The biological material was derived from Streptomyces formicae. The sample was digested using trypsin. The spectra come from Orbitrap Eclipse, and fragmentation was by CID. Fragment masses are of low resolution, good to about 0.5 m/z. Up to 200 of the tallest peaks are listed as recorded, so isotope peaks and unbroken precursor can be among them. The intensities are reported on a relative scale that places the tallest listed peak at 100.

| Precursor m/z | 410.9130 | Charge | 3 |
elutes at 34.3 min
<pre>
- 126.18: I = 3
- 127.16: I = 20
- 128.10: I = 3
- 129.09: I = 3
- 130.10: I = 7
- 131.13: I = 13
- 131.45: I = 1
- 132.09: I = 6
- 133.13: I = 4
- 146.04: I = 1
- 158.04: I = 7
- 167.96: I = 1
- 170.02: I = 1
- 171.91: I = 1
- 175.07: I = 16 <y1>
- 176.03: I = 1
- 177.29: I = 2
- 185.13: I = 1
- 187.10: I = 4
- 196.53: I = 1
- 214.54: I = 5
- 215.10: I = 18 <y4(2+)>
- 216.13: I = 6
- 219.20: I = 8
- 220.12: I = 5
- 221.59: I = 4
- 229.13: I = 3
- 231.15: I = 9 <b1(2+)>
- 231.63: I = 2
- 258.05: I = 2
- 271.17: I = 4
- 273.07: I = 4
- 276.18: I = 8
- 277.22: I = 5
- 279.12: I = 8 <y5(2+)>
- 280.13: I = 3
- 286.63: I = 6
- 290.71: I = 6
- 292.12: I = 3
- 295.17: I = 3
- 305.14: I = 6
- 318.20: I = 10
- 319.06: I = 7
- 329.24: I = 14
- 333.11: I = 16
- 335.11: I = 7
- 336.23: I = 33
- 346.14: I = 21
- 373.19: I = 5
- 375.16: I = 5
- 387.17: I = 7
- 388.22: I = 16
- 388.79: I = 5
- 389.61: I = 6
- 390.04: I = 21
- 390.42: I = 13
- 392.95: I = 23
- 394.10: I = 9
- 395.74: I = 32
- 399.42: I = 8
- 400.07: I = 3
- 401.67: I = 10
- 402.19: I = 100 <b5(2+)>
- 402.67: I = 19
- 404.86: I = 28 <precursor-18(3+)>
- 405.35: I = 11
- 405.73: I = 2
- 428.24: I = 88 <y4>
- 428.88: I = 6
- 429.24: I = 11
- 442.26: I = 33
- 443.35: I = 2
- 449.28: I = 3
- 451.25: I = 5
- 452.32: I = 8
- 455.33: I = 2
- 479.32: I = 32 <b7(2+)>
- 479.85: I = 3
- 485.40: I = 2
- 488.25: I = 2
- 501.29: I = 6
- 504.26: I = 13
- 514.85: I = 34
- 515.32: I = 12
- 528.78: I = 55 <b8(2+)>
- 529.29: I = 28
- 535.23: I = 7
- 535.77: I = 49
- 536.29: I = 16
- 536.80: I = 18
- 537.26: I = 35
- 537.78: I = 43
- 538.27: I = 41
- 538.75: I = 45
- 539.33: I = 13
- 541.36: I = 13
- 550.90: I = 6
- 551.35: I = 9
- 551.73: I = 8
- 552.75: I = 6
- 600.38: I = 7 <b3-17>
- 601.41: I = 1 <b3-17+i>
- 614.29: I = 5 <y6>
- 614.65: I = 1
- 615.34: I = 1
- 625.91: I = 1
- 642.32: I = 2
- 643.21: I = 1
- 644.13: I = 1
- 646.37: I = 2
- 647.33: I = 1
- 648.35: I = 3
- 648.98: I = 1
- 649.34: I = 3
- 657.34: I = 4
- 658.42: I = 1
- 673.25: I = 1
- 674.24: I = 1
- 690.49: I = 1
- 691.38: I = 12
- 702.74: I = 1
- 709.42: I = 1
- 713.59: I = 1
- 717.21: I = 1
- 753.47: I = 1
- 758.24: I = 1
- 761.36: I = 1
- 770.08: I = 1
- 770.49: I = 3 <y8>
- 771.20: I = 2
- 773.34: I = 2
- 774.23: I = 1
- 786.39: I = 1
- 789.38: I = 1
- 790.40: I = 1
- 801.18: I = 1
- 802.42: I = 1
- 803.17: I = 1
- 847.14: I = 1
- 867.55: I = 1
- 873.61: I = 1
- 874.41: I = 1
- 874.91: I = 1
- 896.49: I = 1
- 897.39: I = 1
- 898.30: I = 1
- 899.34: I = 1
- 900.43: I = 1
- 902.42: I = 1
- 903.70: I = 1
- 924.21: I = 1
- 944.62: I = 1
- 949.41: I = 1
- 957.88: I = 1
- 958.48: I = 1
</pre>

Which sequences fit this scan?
{"(tmtpro)-RGVGEPGVR": "confident"}

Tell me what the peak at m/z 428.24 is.
At m/z 428.24: y4, corresponding to the last 4 residues (PGVR), charge 1+.

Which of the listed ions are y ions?
y1, y4, y5, y6 and y8.

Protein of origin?
Alpha,alpha-trehalose-phosphate synthase [UDP-forming] (KY5_3675, A0A291QB44), residues 71 to 79.